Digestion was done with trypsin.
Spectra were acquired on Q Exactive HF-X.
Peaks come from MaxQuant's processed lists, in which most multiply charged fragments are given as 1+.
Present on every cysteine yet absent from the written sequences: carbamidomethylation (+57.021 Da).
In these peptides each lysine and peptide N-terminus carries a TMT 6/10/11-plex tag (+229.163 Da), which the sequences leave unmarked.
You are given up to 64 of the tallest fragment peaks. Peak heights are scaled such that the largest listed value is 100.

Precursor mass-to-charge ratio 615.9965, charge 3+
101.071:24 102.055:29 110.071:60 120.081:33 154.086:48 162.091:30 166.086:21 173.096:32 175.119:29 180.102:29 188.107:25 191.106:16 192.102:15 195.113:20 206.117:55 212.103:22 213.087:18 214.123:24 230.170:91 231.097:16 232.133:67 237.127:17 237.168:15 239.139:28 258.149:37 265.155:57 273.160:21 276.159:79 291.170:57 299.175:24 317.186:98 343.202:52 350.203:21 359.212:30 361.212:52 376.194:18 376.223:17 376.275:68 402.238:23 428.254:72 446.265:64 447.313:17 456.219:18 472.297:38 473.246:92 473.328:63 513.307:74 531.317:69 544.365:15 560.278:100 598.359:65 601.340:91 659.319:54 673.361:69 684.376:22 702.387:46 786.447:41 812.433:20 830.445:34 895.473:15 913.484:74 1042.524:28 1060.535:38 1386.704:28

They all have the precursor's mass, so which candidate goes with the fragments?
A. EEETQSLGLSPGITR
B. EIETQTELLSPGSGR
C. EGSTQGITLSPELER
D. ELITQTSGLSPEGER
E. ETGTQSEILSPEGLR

Choice B (EIETQTELLSPGSGR).

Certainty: very high
Fragment assignments: imm(Q) = 101.07, imm(E) = 102.06, y1 = 175.12, tag ion = 230.17, y5(2+) = 237.13, b1 = 359.21, y4 = 376.19, y5-NH3 = 456.22, b2 = 472.30, y5 = 473.25, y6 = 560.28, b3 = 601.34, y7 = 673.36, b4-H2O = 684.38, b4 = 702.39, y8 = 786.45, b5-H2O = 812.43, b5 = 830.45, b6-H2O = 913.48, b7-H2O = 1042.52, b7 = 1060.54